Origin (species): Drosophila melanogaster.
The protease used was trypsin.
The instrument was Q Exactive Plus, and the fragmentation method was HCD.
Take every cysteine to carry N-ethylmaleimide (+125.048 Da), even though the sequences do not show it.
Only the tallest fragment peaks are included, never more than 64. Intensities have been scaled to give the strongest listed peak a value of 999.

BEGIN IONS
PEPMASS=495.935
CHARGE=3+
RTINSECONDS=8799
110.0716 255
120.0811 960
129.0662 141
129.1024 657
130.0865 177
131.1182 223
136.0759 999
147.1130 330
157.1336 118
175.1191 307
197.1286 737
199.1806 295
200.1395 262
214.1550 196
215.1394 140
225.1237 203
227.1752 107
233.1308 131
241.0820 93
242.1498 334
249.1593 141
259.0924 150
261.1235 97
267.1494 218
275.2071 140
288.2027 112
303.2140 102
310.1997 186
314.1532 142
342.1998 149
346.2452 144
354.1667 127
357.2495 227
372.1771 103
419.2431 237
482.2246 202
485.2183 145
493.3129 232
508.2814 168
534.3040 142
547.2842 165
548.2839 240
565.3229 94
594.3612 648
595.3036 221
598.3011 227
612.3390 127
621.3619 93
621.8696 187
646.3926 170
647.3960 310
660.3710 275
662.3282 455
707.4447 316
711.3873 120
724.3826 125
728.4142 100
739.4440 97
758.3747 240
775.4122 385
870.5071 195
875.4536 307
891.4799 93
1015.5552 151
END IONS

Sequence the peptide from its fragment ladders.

The precursor m/z of 495.935 at charge 3+ translates to a neutral mass of 1484.783 Da.

We read the y series from the C-terminus, starting from water plus a proton (19.018):
y1 175.1191: +156.1013 = R
y2 288.2027: +113.0836 = L/I
y3 419.2431: +131.0404 = M
y4 548.2839: +129.0408 = E
y5 662.3282: +114.0443 = N
y6 775.4122: +113.0840 = L/I
From the end of the y ladder to the whole peptide (MH+): 710.38 = a stretch that the mass alone does not identify

Start at 1.007 (a proton) and follow the b series from the N-terminus:
b2 261.1235: +260.1162 = a gap consistent with L/I + M(+15.99), or P + Y
b4 485.2183: +224.0948 = a gap consistent with H + S
b5 598.3011: +113.0828 = L/I
b6 711.3873: +113.0862 = L/I

Partial sequence: [260.1162 Da][224.0948 Da]LLLNEMLR. L is written for L/I.

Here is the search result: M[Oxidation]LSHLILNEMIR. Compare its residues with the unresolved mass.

260.1162: M[Oxidation]L, 260.119 by calculation
224.0948: SH, 224.091 by calculation
Total: 1484.784 Da calculated, 1484.783 Da from the precursor.

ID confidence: 99%
Fragment assignments: 110.0716 [immonium H], 175.1191 [y1], 197.1286 [b2-CH4SO], 233.1308 [a2], 261.1235 [b2], 288.2027 [y2], 419.2431 [y3], 485.2183 [b4], 534.3040 [b5-CH4SO], 548.2839 [y4], 598.3011 [b5], 662.3282 [y5], 711.3873 [b6], 775.4122 [y6]
Likely also present: QIEELYLTFAKK, charge 3, m/z 494.94; its peaks: 147.1130 [y1], 242.1498 [b2], 275.2071 [y2], 346.2452 [y3], 493.3129 [y4], 594.3612 [y5], 707.4447 [y6], 870.5071 [y7]